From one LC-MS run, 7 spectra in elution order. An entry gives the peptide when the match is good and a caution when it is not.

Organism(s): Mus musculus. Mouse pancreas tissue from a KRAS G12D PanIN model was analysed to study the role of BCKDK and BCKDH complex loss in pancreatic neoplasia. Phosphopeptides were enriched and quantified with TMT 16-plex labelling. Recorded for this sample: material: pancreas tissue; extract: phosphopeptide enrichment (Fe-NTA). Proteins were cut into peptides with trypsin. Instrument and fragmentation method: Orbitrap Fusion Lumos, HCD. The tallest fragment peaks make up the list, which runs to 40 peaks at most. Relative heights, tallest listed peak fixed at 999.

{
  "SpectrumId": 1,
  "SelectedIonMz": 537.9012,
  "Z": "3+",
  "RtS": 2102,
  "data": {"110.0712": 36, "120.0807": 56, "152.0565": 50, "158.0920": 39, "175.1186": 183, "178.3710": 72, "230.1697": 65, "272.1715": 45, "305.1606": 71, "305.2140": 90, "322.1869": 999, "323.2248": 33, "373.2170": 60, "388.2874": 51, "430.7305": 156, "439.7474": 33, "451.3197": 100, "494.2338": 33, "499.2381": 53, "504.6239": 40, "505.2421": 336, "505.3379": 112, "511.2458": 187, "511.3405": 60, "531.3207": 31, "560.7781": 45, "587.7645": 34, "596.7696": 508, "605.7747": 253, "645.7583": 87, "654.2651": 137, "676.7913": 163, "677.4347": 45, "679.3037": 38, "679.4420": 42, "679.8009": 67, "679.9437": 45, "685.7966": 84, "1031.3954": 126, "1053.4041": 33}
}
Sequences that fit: {"[+304.2071]-RSQS[+79.9663]DC[+57.0215]GDFR": "strong, 90%", "[+304.2071]-RS[+79.9663]QSDC[+57.0215]GDFR": "very weak, 5%"}
Calculated mass: 1610.6833 Da
Protein's organism: Mus musculus
Neutral mass: 1610.682 Da
Explained peaks for the first candidate:
120.0807	imm. F
158.0920	y1-NH3
175.1186	y1
305.1606	y2-NH3
305.2140	intact tag
322.1869	y2
373.2170	b4-H3PO4²⁺
430.7305	b5-H3PO4²⁺
494.2338	y4
505.2421	precursor-H3PO4³⁺
531.3207	b2-NH3
596.7696	b8-H3PO4²⁺
645.7583	b8²⁺
654.2651	y5
1053.4041	y9-H3PO4

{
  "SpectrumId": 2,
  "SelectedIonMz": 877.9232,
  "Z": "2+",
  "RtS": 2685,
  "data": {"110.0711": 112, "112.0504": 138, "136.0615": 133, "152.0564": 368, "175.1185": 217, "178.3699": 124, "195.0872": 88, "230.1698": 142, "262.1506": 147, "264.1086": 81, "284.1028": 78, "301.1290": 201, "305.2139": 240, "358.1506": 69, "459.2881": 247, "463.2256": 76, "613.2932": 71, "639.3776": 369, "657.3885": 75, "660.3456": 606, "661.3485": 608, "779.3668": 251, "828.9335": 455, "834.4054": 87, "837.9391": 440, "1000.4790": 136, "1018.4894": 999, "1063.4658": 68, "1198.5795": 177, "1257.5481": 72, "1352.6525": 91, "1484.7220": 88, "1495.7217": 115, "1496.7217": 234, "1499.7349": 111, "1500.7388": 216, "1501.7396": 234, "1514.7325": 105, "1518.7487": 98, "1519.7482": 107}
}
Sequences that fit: {"[+304.2071]-PGPT[+79.9663]PSGTNVGSSGR": "moderate, 75%", "[+304.2071]-PGPTPS[+79.9663]GTNVGSSGR": "very weak, 10%"}
Protein's organism: Mus musculus
Neutral mass: 1753.832 Da
Explained peaks for the first candidate:
175.1185	y1
305.2139	intact tag
459.2881	b2
463.2256	y5
639.3776	b4-H3PO4
828.9335	precursor-H3PO4²⁺
834.4054	b5
1000.4790	y11-H2O
1018.4894	y11
1198.5795	y13-H3PO4

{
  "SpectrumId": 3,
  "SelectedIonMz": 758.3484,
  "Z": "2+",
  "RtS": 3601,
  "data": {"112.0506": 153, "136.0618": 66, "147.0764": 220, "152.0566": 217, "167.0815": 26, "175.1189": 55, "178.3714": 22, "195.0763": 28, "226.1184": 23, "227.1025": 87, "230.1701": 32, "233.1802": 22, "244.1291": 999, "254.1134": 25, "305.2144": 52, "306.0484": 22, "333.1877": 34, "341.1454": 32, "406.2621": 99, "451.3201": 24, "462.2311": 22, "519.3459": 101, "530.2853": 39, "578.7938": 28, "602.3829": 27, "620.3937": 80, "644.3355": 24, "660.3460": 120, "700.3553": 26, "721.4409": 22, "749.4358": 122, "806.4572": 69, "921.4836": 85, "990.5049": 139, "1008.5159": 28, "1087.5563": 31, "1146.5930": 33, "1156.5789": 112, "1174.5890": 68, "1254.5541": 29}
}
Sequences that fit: {"[+304.2071]-TLTEGDSPS[+79.9663]PQ": "moderate, 75%", "[+304.2071]-TLTEGDS[+79.9663]PSPQ": "very weak, 25%"}
Protein's organism: Mus musculus
Neutral mass: 1514.682 Da
Explained peaks for the first candidate:
147.0764	y1
226.1184	y2-H2O
227.1025	y2-NH3
244.1291	y2
305.2144	intact tag
406.2621	b1
519.3459	b2
602.3829	b3-H2O
620.3937	b3
721.4409	a4
749.4358	b4
806.4572	b5
921.4836	b6
990.5049	b7-H2O
1008.5159	b7
1087.5563	b8-H2O
1174.5890	b9-H3PO4
1254.5541	b9-H2O

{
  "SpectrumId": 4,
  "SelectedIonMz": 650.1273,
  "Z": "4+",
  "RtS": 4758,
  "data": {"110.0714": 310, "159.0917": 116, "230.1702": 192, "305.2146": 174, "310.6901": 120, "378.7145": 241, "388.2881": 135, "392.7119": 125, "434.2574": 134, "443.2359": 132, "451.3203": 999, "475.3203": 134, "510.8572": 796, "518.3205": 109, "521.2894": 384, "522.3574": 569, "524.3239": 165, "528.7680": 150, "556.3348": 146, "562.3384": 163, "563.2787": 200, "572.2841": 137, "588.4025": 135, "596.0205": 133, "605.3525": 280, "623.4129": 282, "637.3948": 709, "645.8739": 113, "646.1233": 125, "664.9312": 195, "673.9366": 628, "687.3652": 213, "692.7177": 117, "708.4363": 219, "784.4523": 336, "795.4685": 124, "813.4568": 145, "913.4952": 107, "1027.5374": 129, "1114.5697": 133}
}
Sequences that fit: {"[+304.2071]-GIIK[+304.2071]PGATHSNEFDAK[+304.2071]": "very strong, 99%"}
Calculated mass: 2596.4795 Da
Protein's organism: Mus musculus
Neutral mass: 2596.480 Da
Explained peaks:
110.0714	imm. H
305.2146	intact tag
451.3203	y1
475.3203	b2
510.8572	b4²⁺
522.3574	y2
524.3239	b10³⁺
562.3384	b11³⁺
588.4025	b3
605.3525	b12³⁺
623.4129	b7²⁺
645.8739	precursor-NH3⁴⁺
646.1233	precursor-NH3⁴⁺+i
664.9312	b8-H2O²⁺
673.9366	b8²⁺
692.7177	b14³⁺
784.4523	y4
913.4952	y5
1027.5374	y6
1114.5697	y7

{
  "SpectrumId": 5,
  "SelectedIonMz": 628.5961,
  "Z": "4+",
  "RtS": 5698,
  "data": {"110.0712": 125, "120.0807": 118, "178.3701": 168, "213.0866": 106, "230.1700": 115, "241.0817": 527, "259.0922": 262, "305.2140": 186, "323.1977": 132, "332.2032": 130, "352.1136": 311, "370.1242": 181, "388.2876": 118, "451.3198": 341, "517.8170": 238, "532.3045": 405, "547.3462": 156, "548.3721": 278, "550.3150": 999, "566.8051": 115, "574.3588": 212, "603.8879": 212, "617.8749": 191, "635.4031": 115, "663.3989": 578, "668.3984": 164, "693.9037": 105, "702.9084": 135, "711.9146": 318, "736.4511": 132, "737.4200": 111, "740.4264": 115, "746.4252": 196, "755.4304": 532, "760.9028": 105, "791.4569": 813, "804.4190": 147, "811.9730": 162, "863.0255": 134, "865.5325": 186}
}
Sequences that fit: {"[+304.2071]-TGSLQLSSTSIGTSS[+79.9663]LK[+304.2071]R": "weak, 40%", "[+304.2071]-TGSLQLSSTSIGTS[+79.9663]SLK[+304.2071]R": "very weak, 35%", "[+304.2071]-TGSLQLSSTSIGT[+79.9663]SSLK[+304.2071]R": "very weak, 20%"}
Protein's organism: Mus musculus
Neutral mass: 2510.355 Da
Explained peaks for the first candidate:
305.2140	intact tag
517.8170	y7-H3PO4²⁺
532.3045	b3-H2O
550.3150	b3
566.8051	y7²⁺
574.3588	y8-H3PO4²⁺
617.8749	y9-H3PO4²⁺
635.4031	a4
663.3989	b4
668.3984	y10-H3PO4²⁺
711.9146	y11-H3PO4²⁺
755.4304	y12-H3PO4²⁺
760.9028	y11²⁺
791.4569	b5
804.4190	y12²⁺
811.9730	y13-H3PO4²⁺

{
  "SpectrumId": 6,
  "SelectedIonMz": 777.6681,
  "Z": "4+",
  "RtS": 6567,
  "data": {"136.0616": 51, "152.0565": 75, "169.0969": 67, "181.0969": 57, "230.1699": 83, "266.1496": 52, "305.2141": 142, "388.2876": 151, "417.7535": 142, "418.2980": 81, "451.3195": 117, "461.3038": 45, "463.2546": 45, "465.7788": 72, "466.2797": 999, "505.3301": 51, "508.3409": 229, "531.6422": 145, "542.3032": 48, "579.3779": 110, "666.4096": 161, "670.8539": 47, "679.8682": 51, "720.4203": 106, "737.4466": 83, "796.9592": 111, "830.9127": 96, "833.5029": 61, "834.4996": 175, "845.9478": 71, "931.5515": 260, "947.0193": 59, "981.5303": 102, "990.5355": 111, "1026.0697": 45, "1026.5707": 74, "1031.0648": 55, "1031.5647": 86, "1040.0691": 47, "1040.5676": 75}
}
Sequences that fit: {"[+304.2071]-LSSQLS[+79.9663]EEK[+304.2071]WNSVPPASAGK[+304.2071]": "very strong, 98%"}
Calculated mass: 3106.6522 Da
Protein's organism: Mus musculus
Neutral mass: 3106.643 Da
Explained peaks:
169.0969	internal PA
266.1496	internal PPA
305.2141	intact tag
417.7535	y6²⁺
418.2980	b1
451.3195	y1
466.2797	y7²⁺
505.3301	b2
508.3409	y2
579.3779	y3
666.4096	y4
720.4203	b4
737.4466	y5
796.9592	b9-H3PO4²⁺
833.5029	b5
834.4996	y6
845.9478	b9²⁺
931.5515	y7
947.0193	b11-H3PO4²⁺
990.5355	b12-H3PO4²⁺
1031.5647	b7-H3PO4
1040.0691	b13-H3PO4²⁺
1040.5676	b13-H3PO4²⁺+i

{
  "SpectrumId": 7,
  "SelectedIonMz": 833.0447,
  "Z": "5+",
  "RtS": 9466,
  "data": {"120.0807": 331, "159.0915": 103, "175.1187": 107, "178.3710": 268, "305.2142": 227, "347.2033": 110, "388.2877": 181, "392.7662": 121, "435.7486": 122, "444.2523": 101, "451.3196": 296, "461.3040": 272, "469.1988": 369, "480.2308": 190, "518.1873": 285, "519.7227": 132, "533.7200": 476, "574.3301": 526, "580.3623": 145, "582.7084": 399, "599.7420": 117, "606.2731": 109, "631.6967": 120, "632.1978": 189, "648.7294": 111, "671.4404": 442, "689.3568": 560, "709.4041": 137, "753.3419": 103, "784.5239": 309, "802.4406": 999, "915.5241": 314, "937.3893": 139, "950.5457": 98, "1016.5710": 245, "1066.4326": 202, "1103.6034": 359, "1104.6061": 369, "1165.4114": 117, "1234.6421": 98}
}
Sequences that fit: {"[+304.2071]-GVPIIFADELDDSK[+304.2071]PPPSSS[+79.9663]M[+15.9949]PLILQEEK[+304.2071]": "very weak, 25%", "[+304.2071]-GVPIIFADELDDSK[+304.2071]PPPS[+79.9663]SSM[+15.9949]PLILQEEK[+304.2071]": "very weak, 25%", "[+304.2071]-GVPIIFADELDDSK[+304.2071]PPPSS[+79.9663]SM[+15.9949]PLILQEEK[+304.2071]": "very weak, 25%", "[+304.2071]-GVPIIFADELDDS[+79.9663]K[+304.2071]PPPSSSM[+15.9949]PLILQEEK[+304.2071]": "very weak, 10%"}
Protein's organism: Mus musculus
Neutral mass: 4160.187 Da
Explained peaks for the first candidate:
120.0807	imm. F
305.2142	intact tag
451.3196	y1
461.3040	b2
580.3623	y2
671.4404	b4
709.4041	y3
784.5239	b5
950.5457	y5
1234.6421	y16-NH3²⁺